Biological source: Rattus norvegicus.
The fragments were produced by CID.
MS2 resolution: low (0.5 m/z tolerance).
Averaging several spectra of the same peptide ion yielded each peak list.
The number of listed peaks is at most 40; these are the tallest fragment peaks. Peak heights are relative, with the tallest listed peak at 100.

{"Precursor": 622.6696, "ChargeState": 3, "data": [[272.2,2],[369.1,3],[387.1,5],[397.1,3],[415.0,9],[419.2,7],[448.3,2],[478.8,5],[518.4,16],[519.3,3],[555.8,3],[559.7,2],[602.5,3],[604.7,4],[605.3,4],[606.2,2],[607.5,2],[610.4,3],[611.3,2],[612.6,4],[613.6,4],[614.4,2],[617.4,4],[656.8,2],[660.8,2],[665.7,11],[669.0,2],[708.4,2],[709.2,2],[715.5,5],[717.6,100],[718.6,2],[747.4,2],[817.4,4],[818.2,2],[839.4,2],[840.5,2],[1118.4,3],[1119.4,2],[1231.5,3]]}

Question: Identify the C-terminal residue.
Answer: Arginine, i.e. R.

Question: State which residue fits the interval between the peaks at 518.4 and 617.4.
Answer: The peaks are 99.0 apart, matching valine (V) with residue mass 99.1.

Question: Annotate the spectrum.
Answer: 419.2 is y_3, 518.4 is y_4, 617.4 is y_5, 555.8 is y_9^2, 612.6 is y_10^2, 717.6 is y_12^2, 817.4 is y_14^2, 415.0 is b_4-H2O, 665.7 is b_12-H2O^2, 715.5 is b_13-H2O^2, 519.3 is y_4 13C

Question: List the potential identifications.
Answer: ECSIPLLHQDLVVFPR
Confidence: 0.99

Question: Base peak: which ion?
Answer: Peak at m/z 717.6, assigned y_12^2: the last 12 residues (PLLHQDLVVFPR), charge 2+.

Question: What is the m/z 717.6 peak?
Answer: Peak at m/z 717.6, assigned y_12^2: the last 12 residues (PLLHQDLVVFPR), charge 2+.

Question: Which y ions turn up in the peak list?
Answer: y3, y4, y5, y9, y10, y12 and y14.